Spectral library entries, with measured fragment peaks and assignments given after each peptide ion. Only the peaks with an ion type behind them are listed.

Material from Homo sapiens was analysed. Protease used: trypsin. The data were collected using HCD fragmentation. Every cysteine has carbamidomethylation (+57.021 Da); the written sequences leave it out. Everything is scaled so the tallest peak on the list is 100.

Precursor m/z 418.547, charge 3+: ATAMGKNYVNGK
```text
104.053 ; intensité 5 (immonium M)
129.102 ; intensité 79 (y1-H2O)
130.086 ; intensité 13 (y1-NH3)
136.076 ; intensité 11 (immonium Y)
145.097 ; intensité 100 (a2)
147.112 ; intensité 14 (y1)
155.081 ; intensité 33 (b2-H2O)
173.092 ; intensité 41 (b2)
175.090 ; intensité 29 (int AM-CO)
186.124 ; intensité 34 (y2-H2O)
203.085 ; intensité 3 (int AM)
204.134 ; intensité 33 (y2)
226.119 ; intensité 16 (b3-H2O)
278.113 ; intensité 5 (int NY)
301.150 ; intensité 15 (y3-NH3)
317.163 ; intensité 4 (int MGK)
318.177 ; intensité 47 (y3)
377.180 ; intensité 5 (int NYV)
403.214 ; intensité 4 (y7-NH3^2+)
411.728 ; intensité 4 (y7^2+)
440.238 ; intensité 53 (y8^2+)
497.242 ; intensité 12 (y9-NH3^2+)
505.757 ; intensité 61 (y9^2+)
532.762 ; intensité 15 (y10-NH3^2+)
541.275 ; intensité 80 (y10^2+)
580.306 ; intensité 19 (y5)
582.792 ; intensité 3 (y11-H2O^2+)
591.798 ; intensité 19 (y11^2+)
677.322 ; intensité 4 (y6-NH3)
694.349 ; intensité 35 (y6)
862.442 ; intensité 8 (y8-NH3)
879.468 ; intensité 40 (y8)
```
Probability correct: 0.99

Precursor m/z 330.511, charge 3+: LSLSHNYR
```text
110.072 ; intensité 11 (immonium H)
158.093 ; intensité 2 (y1-NH3)
173.129 ; intensité 100 (a2)
175.120 ; intensité 12 (y1)
183.113 ; intensité 3 (b2-H2O)
197.104 ; intensité 3 (int SH-CO)
201.124 ; intensité 19 (b2)
207.089 ; intensité 3 (int SH-H2O)
225.099 ; intensité 17 (int SH)
250.119 ; intensité 3 (int NY-CO)
252.110 ; intensité 3 (int HN)
270.145 ; intensité 1 (int SLS-H2O)
278.115 ; intensité 2 (int NY)
288.158 ; intensité 1 (int SLS)
295.147 ; intensité 23 (y4^2+)
320.173 ; intensité 1 (y2-H2O)
338.183 ; intensité 12 (y2)
338.663 ; intensité 22 (y5^2+)
386.201 ; intensité 1 (y6-H2O^2+)
395.205 ; intensité 3 (y6^2+)
425.215 ; intensité 1 (int SLSH)
429.716 ; intensité 2 (y7-H2O^2+)
435.200 ; intensité 9 (y3-NH3)
438.721 ; intensité 7 (y7^2+)
452.227 ; intensité 48 (y3)
502.207 ; intensité 3 (int SHNY)
572.259 ; intensité 2 (y4-NH3)
589.286 ; intensité 27 (y4)
658.306 ; intensité 6 (y5-H2O)
659.297 ; intensité 6 (y5-NH3)
676.318 ; intensité 81 (y5)
```
Probability correct: 0.99

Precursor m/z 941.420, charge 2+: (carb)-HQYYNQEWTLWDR
```text
136.076 ; intensité 40 (immonium Y)
153.077 ; intensité 40 (a1)
158.093 ; intensité 8 (y1-NH3)
159.092 ; intensité 10 (immonium W)
175.119 ; intensité 100 (y1)
181.072 ; intensité 52 (b1)
187.144 ; intensité 11 (int TL-CO)
215.139 ; intensité 25 (int TL)
258.109 ; intensité 5 (int QE)
273.120 ; intensité 6 (y2-NH3)
290.146 ; intensité 15 (y2)
292.104 ; intensité 45 (b2-NH3)
309.131 ; intensité 54 (b2)
439.182 ; intensité 39 (b6^2+)
455.167 ; intensité 37 (b3-NH3)
459.199 ; intensité 12 (y3-NH3)
472.194 ; intensité 13 (b3)
476.225 ; intensité 23 (y3)
589.309 ; intensité 20 (y4)
618.234 ; intensité 5 (b4-NH3)
690.357 ; intensité 26 (y5)
732.279 ; intensité 6 (b5-NH3)
842.380 ; intensité 8 (y12-H2O^2+)
876.436 ; intensité 41 (y6)
1005.478 ; intensité 33 (y7)
1116.517 ; intensité 10 (y8-NH3)
1133.537 ; intensité 19 (y8)
1230.559 ; intensité 10 (y9-NH3)
1247.581 ; intensité 59 (y9)
1410.645 ; intensité 77 (y10)
1573.708 ; intensité 76 (y11)
1684.739 ; intensité 18 (y12-NH3)
1701.767 ; intensité 38 (y12)
```
Probability correct: 0.99

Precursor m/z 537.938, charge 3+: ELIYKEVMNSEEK
```text
129.103 ; intensité 94 (y1-H2O)
130.087 ; intensité 9 (y1-NH3)
136.076 ; intensité 50 (immonium Y)
147.113 ; intensité 23 (y1)
202.084 ; intensité 8 (int NS)
215.140 ; intensité 78 (a2)
217.083 ; intensité 4 (int SE)
225.124 ; intensité 15 (b2-H2O)
243.135 ; intensité 23 (b2)
246.092 ; intensité 4 (int MN)
258.146 ; intensité 36 (y2-H2O)
276.156 ; intensité 37 (y2)
292.166 ; intensité 40 (int YK)
331.126 ; intensité 4 (int NSE)
338.209 ; intensité 24 (b3-H2O)
346.126 ; intensité 3 (int SEE)
357.215 ; intensité 11 (int KEV)
387.190 ; intensité 16 (y3-H2O)
403.197 ; intensité 4 (int YKE-H2O)
421.210 ; intensité 27 (int YKE)
492.228 ; intensité 47 (y4)
501.272 ; intensité 8 (b4-H2O)
534.294 ; intensité 8 (int IYKE)
547.266 ; intensité 66 (y9^2+)
588.259 ; intensité 4 (y5-H2O)
589.251 ; intensité 22 (y5-NH3)
606.275 ; intensité 100 (y5)
619.793 ; intensité 9 (y10-H2O^2+)
620.288 ; intensité 13 (y10-NH3^2+)
620.791 ; intensité 13 (y10-NH3^2+ 13C)
628.797 ; intensité 59 (y10^2+)
685.339 ; intensité 29 (y11^2+)
720.287 ; intensité 4 (y6-NH3)
737.316 ; intensité 64 (y6)
741.881 ; intensité 3 (y12^2+)
758.412 ; intensité 47 (b6-H2O)
818.373 ; intensité 4 (y7-H2O)
836.385 ; intensité 39 (y7)
857.479 ; intensité 29 (b7-H2O)
875.489 ; intensité 3 (b7)
947.419 ; intensité 15 (y8-H2O)
948.409 ; intensité 10 (y8-NH3)
965.429 ; intensité 67 (y8)
1093.524 ; intensité 20 (y9)
```
Probability correct: 0.99

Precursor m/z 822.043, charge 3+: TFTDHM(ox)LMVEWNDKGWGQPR
```text
120.081 ; intensité 22 (immonium F)
158.095 ; intensité 4 (y1-NH3)
159.092 ; intensité 21 (immonium W)
175.119 ; intensité 6 (y1)
221.128 ; intensité 100 (a2)
226.118 ; intensité 3 (int QP)
245.131 ; intensité 3 (int LM)
249.123 ; intensité 18 (b2)
255.143 ; intensité 4 (y2-NH3)
272.171 ; intensité 30 (y2)
414.725 ; intensité 7 (y7^2+)
457.250 ; intensité 31 (y4)
501.178 ; intensité 5 (int TDHM(ox))
513.211 ; intensité 4 (int DHM(ox)L)
622.303 ; intensité 26 (y10^2+)
643.334 ; intensité 20 (y5)
677.814 ; intensité 7 (y11-H2O^2+)
686.823 ; intensité 20 (y11^2+)
700.352 ; intensité 81 (y6)
736.360 ; intensité 22 (y12^2+)
801.877 ; intensité 29 (y13^2+)
828.444 ; intensité 35 (y7)
844.365 ; intensité 17 (b7-H2O)
858.420 ; intensité 16 (y14^2+)
943.478 ; intensité 23 (y8)
991.948 ; intensité 6 (y16-NH3^2+)
992.448 ; intensité 7 (y16-NH3^2+ 13C)
1040.496 ; intensité 5 (y9-NH3)
1057.508 ; intensité 25 (y9)
1108.510 ; intensité 25 (y18^2+)
1243.582 ; intensité 25 (y10)
1372.652 ; intensité 29 (y11)
1471.693 ; intensité 12 (y12)
```
Probability correct: 0.98